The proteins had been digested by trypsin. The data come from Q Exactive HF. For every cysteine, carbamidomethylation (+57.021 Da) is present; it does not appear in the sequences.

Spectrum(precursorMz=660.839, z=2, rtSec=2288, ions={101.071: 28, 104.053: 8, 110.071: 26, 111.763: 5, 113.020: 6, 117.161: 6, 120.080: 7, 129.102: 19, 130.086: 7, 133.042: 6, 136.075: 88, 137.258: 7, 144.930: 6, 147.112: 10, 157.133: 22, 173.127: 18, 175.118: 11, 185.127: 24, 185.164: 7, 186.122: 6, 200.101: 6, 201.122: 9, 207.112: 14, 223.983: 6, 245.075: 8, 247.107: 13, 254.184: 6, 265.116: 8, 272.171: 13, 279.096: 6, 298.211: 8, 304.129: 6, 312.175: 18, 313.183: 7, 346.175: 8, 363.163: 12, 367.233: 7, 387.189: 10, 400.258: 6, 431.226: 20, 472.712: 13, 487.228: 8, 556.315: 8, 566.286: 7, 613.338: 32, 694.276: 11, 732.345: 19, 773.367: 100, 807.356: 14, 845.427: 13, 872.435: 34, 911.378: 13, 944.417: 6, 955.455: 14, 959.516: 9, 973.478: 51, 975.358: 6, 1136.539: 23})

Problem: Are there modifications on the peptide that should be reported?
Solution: Modifications to report: none.

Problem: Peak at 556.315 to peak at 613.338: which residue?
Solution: The gap comes to 57.023. The residue that fits is glycine (G), residue mass 57.021.

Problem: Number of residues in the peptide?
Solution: A total of 12 residues.

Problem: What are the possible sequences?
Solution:
1. ALYTVCGGINPR (prob. 99%)

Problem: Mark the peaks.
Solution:
y1: 175.118
y2: 272.171
y5: 556.315
y6: 613.338
y7: 773.367
y7^2: 387.189
y8: 872.435
y9: 973.478
y10: 1136.539
b2: 185.127
b4-H2O: 431.226
a2: 157.133
internal TV-CO: 173.127
internal TV: 201.122
internal YT-H2O: 247.107
internal YT: 265.116
C(cam) immonium: 133.042
Y immonium: 136.075

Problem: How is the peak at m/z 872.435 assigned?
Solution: m/z 872.435 is labelled y8, which refers to the last 8 residues (VCGGINPR), charge 1+.